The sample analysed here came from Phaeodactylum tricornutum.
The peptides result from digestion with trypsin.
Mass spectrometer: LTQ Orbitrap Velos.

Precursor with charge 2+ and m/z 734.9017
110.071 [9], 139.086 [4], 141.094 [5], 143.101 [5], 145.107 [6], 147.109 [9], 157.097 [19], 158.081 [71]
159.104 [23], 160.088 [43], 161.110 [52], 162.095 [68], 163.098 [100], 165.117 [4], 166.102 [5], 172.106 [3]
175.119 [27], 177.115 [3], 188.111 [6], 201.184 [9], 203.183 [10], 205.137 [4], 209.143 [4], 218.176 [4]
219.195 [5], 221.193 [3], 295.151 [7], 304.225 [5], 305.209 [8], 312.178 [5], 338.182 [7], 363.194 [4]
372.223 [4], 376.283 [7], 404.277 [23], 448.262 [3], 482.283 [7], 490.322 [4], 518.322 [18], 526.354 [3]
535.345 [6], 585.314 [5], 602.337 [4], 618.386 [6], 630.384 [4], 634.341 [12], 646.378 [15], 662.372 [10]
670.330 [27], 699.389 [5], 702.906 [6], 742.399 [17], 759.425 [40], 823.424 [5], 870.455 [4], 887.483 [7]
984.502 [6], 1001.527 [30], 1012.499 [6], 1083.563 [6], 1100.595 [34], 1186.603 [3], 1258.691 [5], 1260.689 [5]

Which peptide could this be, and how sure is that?
[+304.2054]-VNQPPM[+15.9949]GLHR (prob. 0.99)

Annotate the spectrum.
y7-CH4SO+ 759.425, y9-CH4SO+ 1001.527, y1+ 175.119, b1+ 404.277, b2+ 518.322, b3+ 646.378, y6-CH4SO+ 662.372, imm(H) 110.071, y4+ 482.283, a1+ 376.283, y8-CH4SO+ 887.483, y2-NH3+ 295.151, a3+ 618.386, precursor-CH4SO++ 702.906, y2+ 312.178, y7+ 823.424